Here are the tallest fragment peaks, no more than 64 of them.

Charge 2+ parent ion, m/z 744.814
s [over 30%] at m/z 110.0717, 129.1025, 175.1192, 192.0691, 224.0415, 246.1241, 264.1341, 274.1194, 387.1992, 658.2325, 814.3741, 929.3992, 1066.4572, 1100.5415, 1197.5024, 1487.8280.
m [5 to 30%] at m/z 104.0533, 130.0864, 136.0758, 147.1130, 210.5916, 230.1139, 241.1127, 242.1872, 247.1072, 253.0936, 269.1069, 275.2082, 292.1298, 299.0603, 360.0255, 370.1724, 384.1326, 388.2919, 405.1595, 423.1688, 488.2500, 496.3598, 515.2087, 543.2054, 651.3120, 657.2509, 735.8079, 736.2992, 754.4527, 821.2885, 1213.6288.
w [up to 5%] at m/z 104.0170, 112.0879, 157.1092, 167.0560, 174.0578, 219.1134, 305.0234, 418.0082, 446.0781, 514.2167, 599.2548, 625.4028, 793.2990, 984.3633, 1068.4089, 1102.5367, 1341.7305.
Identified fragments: y1 = 175.1192 | y3 = 387.1992 | y4 = 488.2500 | y5 = 651.3120 | y6 = 814.3741 | y7 = 929.3992 | y8 = 1066.4572 | y9 = 1197.5024 | y9++ = 599.2548 | b2 = 292.1298 | b3 = 423.1688 | y1-H2O = 157.1092 | y3-NH3 = 370.1724 | b2-H2O = 274.1194 | b3-H2O = 405.1595 | b4-NH3 = 543.2054 | b5-H2O = 657.2509 | b5-NH3 = 658.2325 | b6-NH3 = 821.2885 | b7-NH3 = 984.3633 | a2 = 264.1341 | prec-H2O++ = 735.8079 | prec-NH3++ = 736.2992 | MH-CO internal = 241.1127 | HD internal = 253.0936 | MH internal = 269.1069 | MHD internal = 384.1326 | M immonium = 104.0533 | H immonium = 110.0717 | R-NH3 immonium = 112.0879 | Y immonium = 136.0758
Match: QYMHDYYTPDR [near certain]
Modifications: none
Measured neutral mass: 1487.613 Da
Order not shown by the fragments: Q1-Y2, P9-D10

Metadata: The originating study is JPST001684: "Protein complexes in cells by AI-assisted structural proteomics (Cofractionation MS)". The sample was prepared from Bacillus subtilis subsp. subtilis str. 168. The sample: strain: 168. Proteins were digested with trypsin. Spectra from Q Exactive.